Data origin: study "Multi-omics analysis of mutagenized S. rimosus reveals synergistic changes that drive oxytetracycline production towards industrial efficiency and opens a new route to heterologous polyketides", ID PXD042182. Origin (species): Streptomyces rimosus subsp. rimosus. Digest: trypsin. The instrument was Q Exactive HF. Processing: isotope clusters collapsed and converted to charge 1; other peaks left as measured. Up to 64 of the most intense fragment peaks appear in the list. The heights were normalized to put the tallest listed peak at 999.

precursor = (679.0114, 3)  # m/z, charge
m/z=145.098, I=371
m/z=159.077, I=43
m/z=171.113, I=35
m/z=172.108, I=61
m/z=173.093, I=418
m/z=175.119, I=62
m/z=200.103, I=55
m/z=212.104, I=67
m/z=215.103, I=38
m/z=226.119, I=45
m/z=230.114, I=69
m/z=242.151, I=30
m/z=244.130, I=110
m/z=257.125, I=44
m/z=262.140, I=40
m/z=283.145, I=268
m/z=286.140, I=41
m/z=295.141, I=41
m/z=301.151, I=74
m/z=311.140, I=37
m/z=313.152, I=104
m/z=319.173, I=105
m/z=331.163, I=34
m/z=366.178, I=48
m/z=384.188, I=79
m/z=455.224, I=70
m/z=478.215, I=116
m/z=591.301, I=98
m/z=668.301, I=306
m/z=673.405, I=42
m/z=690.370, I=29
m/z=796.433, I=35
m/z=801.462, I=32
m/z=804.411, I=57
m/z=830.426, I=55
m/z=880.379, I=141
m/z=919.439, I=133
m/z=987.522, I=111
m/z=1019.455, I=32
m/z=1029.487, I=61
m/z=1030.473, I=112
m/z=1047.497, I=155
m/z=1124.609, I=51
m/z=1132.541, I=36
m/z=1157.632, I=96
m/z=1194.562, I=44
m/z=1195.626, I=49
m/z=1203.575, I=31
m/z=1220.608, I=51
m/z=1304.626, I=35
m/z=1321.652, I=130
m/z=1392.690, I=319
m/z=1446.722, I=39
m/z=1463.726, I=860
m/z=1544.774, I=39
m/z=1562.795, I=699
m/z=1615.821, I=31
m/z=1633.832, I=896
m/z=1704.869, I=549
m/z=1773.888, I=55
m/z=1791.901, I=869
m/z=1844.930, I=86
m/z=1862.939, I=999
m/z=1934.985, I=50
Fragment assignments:
- 145.098: a2
- 159.077: internal AS
- 171.113: internal AV
- 173.093: b2
- 175.119: y1
- 212.104: internal AAS-H2O
- 226.119: b3-H2O
- 230.114: internal AAS
- 242.151: internal AAV
- 244.130: b3
- 301.151: internal AASA
- 313.152: b4-H2O
- 319.173: y3
- 331.163: b4
- 384.188: b5-H2O
- 455.224: b6-H2O
- 668.301: y6
- 880.379: y8
- 1019.455: y9-NH3
- 1132.541: y10-NH3
- 1203.575: y11-NH3
- 1220.608: y11
- 1304.626: y12-NH3
- 1321.652: y12
- 1392.690: y13
- 1463.726: y14
- 1544.774: y15-H2O
- 1562.795: y15
- 1615.821: y16-H2O
- 1633.832: y16
- 1704.869: y17
- 1773.888: b19
- 1791.901: y18
- 1844.930: y19-H2O
- 1862.939: y19
Leading candidate: TAASAAVAATALRPDGYEGSR, very high, 99%
Modifications: none
Mass error: -0.3 ppm
Share of listed intensity explained: 79%
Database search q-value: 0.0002
Taxon: Streptomyces rimosus
Precursor neutral mass: 2034.012 Da